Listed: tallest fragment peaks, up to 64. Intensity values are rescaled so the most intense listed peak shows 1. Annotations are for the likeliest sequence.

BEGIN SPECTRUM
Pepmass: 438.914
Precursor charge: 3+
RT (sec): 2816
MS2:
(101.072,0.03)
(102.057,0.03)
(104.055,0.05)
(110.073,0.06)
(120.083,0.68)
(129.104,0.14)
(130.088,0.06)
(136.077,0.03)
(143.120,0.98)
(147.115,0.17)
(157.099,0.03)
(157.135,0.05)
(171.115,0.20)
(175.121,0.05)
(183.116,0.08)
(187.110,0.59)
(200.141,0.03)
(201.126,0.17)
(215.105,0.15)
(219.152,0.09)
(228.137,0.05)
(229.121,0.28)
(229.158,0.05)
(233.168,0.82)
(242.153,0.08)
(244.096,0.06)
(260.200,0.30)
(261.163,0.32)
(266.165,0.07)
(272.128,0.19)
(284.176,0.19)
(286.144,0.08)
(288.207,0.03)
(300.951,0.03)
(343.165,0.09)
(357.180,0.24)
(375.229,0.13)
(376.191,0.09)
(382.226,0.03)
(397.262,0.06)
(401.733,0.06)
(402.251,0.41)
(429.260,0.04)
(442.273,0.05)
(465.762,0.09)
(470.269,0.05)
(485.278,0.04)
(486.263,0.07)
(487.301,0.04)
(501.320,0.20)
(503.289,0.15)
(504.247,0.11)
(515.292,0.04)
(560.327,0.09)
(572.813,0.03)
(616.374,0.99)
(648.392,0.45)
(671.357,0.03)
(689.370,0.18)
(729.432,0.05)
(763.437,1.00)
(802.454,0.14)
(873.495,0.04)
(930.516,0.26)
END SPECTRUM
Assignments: y1 147.115, y2 284.176, y3 397.262, y4 560.327, y5 689.370, y6 802.454, y6(2+) 401.733, y7 873.495, y8 930.516, y8(2+) 465.762, y9(2+) 515.292, y10(2+) 572.813, b2 171.115, b3 286.144, y1-H2O 129.104, y1-NH3 130.088, y2-H2O 266.165, y5-H2O 671.357, a2 143.120, int(VGA) 228.137, int(GAI) 242.153, int(DVG) 272.128, int(DVGA) 343.165, imm E 102.057, imm H 110.073, imm Y 136.077
Suggested sequence: GLDVGAIEYIHK - 99%
Formula: C60H95N15O18
Explained intensity: 30%
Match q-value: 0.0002
Precursor neutral mass: 1313.720 Da
Residues the ladder does not order: G1-L2
Probable second peptide in the scan: IDFVGGIR, charge 2, m/z 438.76; its peaks: y1 175.121, b2 229.121, y2 288.207, b3 376.191, y4 402.251, y5 501.320, y6 648.392

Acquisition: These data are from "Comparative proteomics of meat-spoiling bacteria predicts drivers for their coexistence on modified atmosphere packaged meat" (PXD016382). Conditions of this sample: material: bacterial cells; medium: meat simulation medium; time: exponential growth phase. The digestion used trypsin. How were the spectra acquired? On Q Exactive HF-X, using HCD.